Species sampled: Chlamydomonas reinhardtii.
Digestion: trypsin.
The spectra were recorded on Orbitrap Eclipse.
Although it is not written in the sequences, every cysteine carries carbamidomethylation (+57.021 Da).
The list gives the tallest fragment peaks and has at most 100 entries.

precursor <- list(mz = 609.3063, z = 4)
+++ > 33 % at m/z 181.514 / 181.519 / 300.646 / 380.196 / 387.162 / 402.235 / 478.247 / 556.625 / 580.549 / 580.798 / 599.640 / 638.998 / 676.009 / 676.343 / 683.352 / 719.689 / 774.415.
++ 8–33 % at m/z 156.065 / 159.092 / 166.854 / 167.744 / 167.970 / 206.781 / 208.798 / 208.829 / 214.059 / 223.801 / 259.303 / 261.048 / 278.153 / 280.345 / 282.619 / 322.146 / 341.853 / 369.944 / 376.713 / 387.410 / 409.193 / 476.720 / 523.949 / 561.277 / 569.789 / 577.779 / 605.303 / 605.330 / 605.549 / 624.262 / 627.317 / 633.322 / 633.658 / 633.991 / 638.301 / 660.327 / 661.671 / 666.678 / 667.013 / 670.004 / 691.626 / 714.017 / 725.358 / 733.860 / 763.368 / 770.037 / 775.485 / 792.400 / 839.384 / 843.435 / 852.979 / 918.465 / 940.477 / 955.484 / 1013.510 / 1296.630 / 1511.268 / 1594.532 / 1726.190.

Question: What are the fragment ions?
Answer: b19 3+ = 719.69, b10 3+ = 380.20, b16 3+ = 599.64, b18 3+ isotope = 676.34, y18 3+ = 683.35, b5 2+ = 300.65, b18 3+ = 676.01, y20 4+ = 580.55, b3 = 387.16, b15 3+ = 556.63, y20 4+ isotope = 580.80, b17-H2O 2+ = 940.48, b13-NH3 2+ = 733.86, b18 2+ = 1013.51, b17 3+ 2nd isotope = 633.99, b12-NH3 2+ = 660.33, y2 = 278.15, b10 2+ = 569.79, b17 3+ isotope = 633.66, b10-NH3 2+ = 561.28, y5 = 638.30, b20 3+ = 763.37, b17 3+ = 633.32, y11 = 1296.63, y3 = 409.19, b9 3+ = 341.85

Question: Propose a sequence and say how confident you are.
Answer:
* DRDGRPAVRDPTFLAETQMMK	95%